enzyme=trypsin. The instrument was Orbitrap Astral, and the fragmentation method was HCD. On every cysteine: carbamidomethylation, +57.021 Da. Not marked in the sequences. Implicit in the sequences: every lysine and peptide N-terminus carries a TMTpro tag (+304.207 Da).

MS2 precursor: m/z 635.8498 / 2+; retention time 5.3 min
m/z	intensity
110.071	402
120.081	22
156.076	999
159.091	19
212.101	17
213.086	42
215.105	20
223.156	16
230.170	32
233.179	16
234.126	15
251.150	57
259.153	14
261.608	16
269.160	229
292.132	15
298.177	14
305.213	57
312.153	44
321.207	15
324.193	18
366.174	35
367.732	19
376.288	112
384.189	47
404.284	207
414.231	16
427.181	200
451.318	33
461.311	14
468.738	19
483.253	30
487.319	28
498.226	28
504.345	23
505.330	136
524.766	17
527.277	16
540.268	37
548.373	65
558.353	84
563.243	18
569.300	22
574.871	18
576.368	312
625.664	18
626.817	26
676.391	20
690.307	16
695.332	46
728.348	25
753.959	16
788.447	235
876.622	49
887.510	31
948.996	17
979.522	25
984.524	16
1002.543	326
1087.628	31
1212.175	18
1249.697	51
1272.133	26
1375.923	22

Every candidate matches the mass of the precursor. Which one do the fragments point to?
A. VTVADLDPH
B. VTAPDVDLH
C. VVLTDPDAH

Answer: B, VTAPDVDLH. Count the b and y ions that match: 3 for A, 11 for B and 2 for C.

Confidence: 0.99
What each peak is: 156.08 [y1], 269.16 [y2], 384.19 [y3], 483.25 [y4], 695.33 [y6], 404.28 [b1], 505.33 [b2], 576.37 [b3], 788.45 [b5], 887.51 [b6], 1002.54 [b7], 251.15 [y2-H2O], 366.17 [y3-H2O], 487.32 [b2-H2O], 558.35 [b3-H2O], 984.52 [b7-H2O], 376.29 [a1], 548.37 [a3], 213.09 [PD internal], 312.15 [PDV internal], 427.18 [PDVD internal], 540.27 [PDVDL internal], 110.07 [imm H], 305.21 [whole tag]